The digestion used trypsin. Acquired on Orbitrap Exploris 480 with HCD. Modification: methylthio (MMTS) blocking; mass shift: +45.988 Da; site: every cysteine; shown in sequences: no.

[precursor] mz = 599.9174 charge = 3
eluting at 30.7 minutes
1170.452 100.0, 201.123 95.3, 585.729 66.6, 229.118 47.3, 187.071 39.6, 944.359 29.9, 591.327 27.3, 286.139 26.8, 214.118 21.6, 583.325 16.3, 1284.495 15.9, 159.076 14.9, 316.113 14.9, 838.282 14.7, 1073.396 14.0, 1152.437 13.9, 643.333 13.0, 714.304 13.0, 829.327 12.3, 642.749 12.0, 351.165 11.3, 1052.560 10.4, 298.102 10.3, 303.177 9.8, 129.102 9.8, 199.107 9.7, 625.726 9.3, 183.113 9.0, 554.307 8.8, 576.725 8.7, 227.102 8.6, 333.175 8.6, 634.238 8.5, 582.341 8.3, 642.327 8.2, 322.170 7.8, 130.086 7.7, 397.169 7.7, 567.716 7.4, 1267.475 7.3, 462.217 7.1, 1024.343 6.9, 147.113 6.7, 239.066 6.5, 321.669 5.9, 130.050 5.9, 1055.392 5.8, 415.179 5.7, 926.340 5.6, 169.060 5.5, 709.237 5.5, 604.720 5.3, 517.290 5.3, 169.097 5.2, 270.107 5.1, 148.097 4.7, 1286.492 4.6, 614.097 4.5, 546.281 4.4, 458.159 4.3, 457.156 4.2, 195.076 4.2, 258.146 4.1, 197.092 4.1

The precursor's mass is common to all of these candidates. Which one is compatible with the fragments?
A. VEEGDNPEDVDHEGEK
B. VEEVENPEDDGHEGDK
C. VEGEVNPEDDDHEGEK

Candidate C. The b and y ions that match come to 6 for A, 2 for B and 14 for C.

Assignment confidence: 0.99
What each peak is:
y1 147.113
y3 333.175
y4 462.217
y6 714.304
y7 829.327
y8 944.359
y9 1073.396
y10 1170.452
y10++ 585.729
y11 1284.495
y11++ 642.749
b2 229.118
b3 286.139
b4 415.179
y1-H2O 129.102
y1-NH3 130.086
y8-H2O 926.340
y9-H2O 1055.392
y10-H2O 1152.437
y10-H2O++ 576.725
y11-NH3 1267.475
y11-NH3++ 634.238
b4-H2O 397.169
a2 201.123
a3 258.146
int EG-CO 159.076
int EG-H2O 169.060
int EG 187.071
int PE-CO 199.107
int VN 214.118
int PE 227.102
int EGE-H2O 298.102
int EGE 316.113
int PEDD 457.156
int PEDDDH 709.237